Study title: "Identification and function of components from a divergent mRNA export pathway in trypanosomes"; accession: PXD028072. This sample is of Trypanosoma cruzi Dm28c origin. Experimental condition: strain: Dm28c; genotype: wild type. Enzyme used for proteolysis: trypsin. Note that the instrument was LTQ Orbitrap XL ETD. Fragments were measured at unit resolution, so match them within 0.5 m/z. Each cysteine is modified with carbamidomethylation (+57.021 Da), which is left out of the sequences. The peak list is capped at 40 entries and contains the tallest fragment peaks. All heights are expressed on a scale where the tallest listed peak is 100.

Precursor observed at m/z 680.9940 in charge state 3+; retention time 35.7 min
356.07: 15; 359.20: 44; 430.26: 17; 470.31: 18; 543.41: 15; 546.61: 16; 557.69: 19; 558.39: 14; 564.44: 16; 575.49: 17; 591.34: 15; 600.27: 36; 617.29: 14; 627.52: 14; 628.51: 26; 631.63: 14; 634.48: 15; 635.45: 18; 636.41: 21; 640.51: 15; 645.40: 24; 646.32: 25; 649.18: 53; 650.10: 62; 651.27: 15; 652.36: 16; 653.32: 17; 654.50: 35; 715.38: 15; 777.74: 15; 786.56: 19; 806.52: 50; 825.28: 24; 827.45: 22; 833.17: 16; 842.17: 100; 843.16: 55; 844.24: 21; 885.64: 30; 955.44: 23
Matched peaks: 359.20 is y(3) | 430.26 is y(4) | 543.41 is y(5) | 600.27 is y(6) | 715.38 is y(7) | 356.07 is b(5) | 470.31 is b(6) | 654.50 is b(8) | 564.44 is b(14)++ | 628.51 is b(16)++ | 806.52 is b(20)++ | 842.17 is b(21)++ | 885.64 is b(22)++ | 636.41 is b(8)-H2O | 827.45 is a(10) | 786.56 is y(8) or y(18)++
ID: AAGGVNPSSNSGGAAGADGIASPR
Chance of being right: 0.90
Lower-ranked matches: none in contention
Modified residues: none | Chemical formula: C81H133N29O33 | Precursor mass error: -0.9 ppm | Intensity explained: 47% | Cleavages seen: 11 of 23 | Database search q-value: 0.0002 | Precursor neutral mass: 2039.960 Da